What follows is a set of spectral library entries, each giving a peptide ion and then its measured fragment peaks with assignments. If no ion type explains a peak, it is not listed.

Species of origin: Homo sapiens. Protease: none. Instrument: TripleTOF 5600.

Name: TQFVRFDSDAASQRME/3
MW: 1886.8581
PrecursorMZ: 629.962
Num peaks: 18
230.112 74 b2
377.185 8 b3
418.176 11 y3-NH3
548.763 11 b9++
563.267 22 y4
632.350 9 b5
650.288 58 y5
721.328 51 y6
792.370 23 y7
894.445 12 b7
907.407 10 y8
994.423 12 y9
1096.514 19 b9
1167.532 11 b10
1511.705 22 y13
1658.760 100 y14
1768.841 8 y15-H2O
1769.814 14 y15-NH3
Chance of being right: 0.99

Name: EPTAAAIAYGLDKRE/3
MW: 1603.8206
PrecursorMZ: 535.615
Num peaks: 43
136.078 9 imm Y
145.099 7 int. TA-CO
155.083 2 int. TA-H2O
157.134 7 int. AI-CO
173.093 8 int. TA
185.129 6 int. AI
199.108 4 a2
207.114 5 int. AY-CO
209.093 30 b2-H2O
235.108 3 int. AY
244.130 13 int. DK
256.166 14 int. AAI
270.147 2 int. PTA
285.204 3 int. KR
287.134 2 y2-NH3
292.131 18 int. AYG
304.162 4 y2
310.140 34 b3-H2O
315.167 9 int. TAAA
327.203 7 int. AAAI
341.185 2 int. PTAA
381.178 40 b4-H2O
415.231 3 y3-NH3
432.257 58 y3
449.206 3 int. YGLD
452.215 25 b5-H2O
541.260 2 b6
547.283 14 y4
636.335 3 b7-H2O
660.368 8 y5
700.361 3 y6-NH3
717.389 55 y6
863.430 2 y7-NH3
880.454 61 y7
934.454 3 y8-NH3
951.493 93 y8
1064.579 41 y9
1135.621 3 y10
1206.643 100 y11
1277.686 38 y12
1378.723 67 y13
1475.783 5 y14
1604.832 24 precursor
Chance of being right: 0.99